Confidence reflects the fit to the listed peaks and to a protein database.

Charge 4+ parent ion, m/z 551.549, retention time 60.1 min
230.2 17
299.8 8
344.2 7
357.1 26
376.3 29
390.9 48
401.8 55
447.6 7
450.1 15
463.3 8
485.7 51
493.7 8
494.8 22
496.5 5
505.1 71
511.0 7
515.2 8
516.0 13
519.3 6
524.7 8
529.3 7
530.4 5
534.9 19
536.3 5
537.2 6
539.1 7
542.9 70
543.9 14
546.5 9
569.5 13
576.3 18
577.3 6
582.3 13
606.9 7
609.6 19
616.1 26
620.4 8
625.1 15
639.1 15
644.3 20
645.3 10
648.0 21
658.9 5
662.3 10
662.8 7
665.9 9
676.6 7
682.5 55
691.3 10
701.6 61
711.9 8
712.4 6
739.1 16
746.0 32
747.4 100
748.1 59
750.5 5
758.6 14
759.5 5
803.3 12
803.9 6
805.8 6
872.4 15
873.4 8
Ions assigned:
b4++ 344.2
y1 376.3
b5++ 401.8
y2 463.3
b7++ 493.7
y3 576.3
y3 iso1 577.3
b9++ 606.9
y8++ 609.6
y9++ 665.9
y10++ 701.6
b11++ 746.0
Peptide: (+229.16)-DRGEDALIIYDDLSK(+229.16) with a sodium ion in place of a proton (+21.982 Da); the site is not settled - 90%
Observed mass: 2202.167 Da

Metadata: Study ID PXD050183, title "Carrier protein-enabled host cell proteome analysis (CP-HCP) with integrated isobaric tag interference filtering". Source organism: Escherichia coli. Conditions of this sample: strain: DH5-alpha; material: cell lysate digest; medium: LB broth. The digest was prepared with trypsin. Peptides were fragmented with CID and the spectra were recorded on Orbitrap Fusion. The fragment scans are low resolution (about ±0.5 m/z).